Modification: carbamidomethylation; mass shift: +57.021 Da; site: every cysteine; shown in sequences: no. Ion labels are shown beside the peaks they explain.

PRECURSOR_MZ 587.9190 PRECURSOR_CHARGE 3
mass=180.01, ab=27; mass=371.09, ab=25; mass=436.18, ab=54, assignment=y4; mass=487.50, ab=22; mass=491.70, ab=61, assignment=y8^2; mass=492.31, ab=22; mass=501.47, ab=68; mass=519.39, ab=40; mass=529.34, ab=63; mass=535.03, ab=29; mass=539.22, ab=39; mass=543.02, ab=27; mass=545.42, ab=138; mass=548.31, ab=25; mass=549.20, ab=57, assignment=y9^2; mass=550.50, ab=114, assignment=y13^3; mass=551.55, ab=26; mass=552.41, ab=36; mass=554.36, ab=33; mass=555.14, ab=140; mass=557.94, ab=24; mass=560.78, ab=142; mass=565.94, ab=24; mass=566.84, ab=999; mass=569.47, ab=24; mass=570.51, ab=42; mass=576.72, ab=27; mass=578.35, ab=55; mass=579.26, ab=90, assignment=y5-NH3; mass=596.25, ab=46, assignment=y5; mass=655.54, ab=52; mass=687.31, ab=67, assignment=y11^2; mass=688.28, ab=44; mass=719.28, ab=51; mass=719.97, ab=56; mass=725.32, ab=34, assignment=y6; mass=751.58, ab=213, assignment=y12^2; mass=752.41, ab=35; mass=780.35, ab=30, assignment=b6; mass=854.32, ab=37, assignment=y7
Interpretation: LM(+15.99)KM(+15.99)EDKEECSSSR (99%)
Formula: C67H116N20O29S3; Calculated monoisotopic mass: 1760.7379 Da; Intensity explained: 26%; Bond coverage: 9 of 13; Order not fixed by the main ion series: M4-E5, S11-R14

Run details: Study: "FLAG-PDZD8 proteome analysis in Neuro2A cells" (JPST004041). Sample from Mus musculus. The study identifies proteins that associate with PDZD8 in mouse Neuro2A cells. FLAG-PDZD8 complexes were purified from cells stably expressing FLAG-PDZD8 or an empty control vector and analysed by shotgun proteomics; peptides found in the control were subtracted from those in the FLAG-PDZD8 pull-down. Digestion: trypsin. Measured on LTQ Orbitrap. Fragment m/z values are accurate only to about 0.5.